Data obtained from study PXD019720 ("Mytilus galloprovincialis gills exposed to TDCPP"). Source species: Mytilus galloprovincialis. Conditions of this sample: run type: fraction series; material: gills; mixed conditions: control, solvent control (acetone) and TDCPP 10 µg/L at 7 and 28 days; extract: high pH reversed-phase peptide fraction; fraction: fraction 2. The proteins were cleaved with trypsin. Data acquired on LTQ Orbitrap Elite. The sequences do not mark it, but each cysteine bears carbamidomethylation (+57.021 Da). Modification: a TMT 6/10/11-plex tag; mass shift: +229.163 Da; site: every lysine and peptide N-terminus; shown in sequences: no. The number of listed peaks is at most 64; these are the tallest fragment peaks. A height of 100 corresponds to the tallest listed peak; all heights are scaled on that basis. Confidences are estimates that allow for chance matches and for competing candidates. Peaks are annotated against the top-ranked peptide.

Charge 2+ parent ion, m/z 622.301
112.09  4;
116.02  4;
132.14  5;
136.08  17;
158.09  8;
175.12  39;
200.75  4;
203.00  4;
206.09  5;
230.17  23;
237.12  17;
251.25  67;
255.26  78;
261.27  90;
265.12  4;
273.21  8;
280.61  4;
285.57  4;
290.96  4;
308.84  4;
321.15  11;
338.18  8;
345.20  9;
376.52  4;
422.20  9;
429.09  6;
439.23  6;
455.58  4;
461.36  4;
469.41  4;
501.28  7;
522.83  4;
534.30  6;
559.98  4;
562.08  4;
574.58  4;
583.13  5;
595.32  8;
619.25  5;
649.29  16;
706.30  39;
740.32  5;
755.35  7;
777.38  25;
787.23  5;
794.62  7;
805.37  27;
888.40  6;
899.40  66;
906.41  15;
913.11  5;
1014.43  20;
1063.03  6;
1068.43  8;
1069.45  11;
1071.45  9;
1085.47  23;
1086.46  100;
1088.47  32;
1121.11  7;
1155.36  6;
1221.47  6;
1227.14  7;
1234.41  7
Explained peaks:
ion	m/z
y1 +R	175.12
y2 +Y	338.18
y3 +T	439.23
y5 +GV	595.32
y6 +C	755.35
y8 +GS	899.40
b1 +D	345.20
b4 +GSC	649.29
b5 +G	706.30
b6 +V	805.37
b7 +T	906.41
y1-NH3	158.09
y2-NH3	321.15
y3-NH3	422.20
b7-H2O	888.40
a6	777.38
immonium R-NH3	112.09
immonium Y	136.08
intact tag	230.17
Hits:
  DGSCGVTYR, 0.99
Theoretical neutral mass: 1242.5866 Da
Backbone bonds with an ion: 7 of 8
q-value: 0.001
Precursor neutral mass: 1242.587 Da
Order not fixed by the main ion series: G2-S3